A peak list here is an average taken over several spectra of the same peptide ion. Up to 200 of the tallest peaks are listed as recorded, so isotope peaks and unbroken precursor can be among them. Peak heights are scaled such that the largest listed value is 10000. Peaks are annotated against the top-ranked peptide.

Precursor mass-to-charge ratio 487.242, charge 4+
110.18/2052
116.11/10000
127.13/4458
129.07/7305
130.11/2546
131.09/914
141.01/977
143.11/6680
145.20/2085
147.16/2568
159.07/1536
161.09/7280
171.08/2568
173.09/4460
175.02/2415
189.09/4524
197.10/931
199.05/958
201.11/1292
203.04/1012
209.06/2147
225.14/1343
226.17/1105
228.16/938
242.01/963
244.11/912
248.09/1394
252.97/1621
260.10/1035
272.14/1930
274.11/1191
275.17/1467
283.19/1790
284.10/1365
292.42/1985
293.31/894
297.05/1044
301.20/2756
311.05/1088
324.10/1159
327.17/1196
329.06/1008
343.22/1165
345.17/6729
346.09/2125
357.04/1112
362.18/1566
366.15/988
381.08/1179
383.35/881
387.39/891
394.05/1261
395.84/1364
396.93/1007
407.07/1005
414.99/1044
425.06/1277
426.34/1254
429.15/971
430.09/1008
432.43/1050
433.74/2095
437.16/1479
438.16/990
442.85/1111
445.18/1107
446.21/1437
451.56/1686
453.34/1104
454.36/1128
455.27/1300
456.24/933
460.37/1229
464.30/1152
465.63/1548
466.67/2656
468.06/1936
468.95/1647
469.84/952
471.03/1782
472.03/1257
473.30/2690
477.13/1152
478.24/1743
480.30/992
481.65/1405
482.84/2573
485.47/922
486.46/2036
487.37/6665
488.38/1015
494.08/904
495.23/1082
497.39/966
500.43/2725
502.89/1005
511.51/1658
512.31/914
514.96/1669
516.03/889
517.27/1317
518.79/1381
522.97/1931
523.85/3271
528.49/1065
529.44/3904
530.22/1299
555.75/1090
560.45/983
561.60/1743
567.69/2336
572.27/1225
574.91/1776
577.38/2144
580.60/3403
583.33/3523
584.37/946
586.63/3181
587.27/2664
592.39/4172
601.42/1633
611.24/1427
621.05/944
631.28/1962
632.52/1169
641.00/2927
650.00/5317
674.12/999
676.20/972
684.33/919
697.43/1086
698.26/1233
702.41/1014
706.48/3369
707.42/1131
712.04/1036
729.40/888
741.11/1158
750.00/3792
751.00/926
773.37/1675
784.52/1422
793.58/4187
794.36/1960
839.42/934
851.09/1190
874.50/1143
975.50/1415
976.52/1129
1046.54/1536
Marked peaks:
m/z 110.18: H immonium
m/z 129.07: y1-H2O
m/z 147.16: y1
m/z 161.09: a2
m/z 173.09: y3++
m/z 189.09: b2
m/z 248.09: y2
m/z 345.17: y3
m/z 473.30: y4
m/z 523.85: y10++
m/z 529.44: y15+++
m/z 592.39: y11++
m/z 601.42: y5
m/z 650.00: y12++
m/z 706.48: y13++
m/z 750.00: y14++
m/z 773.37: y7
m/z 793.58: y15++
m/z 851.09: y16++
m/z 874.50: y8
m/z 975.50: y9
m/z 1046.54: y10
Rank 1: STGDSSIDHATTGDKKPTK (99%)
Elemental formula: C79H132N24O33

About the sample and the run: The sample was prepared from Zea mays. The spectra were recorded with HCD fragmentation. The fragment scans are low resolution (about ±0.5 m/z).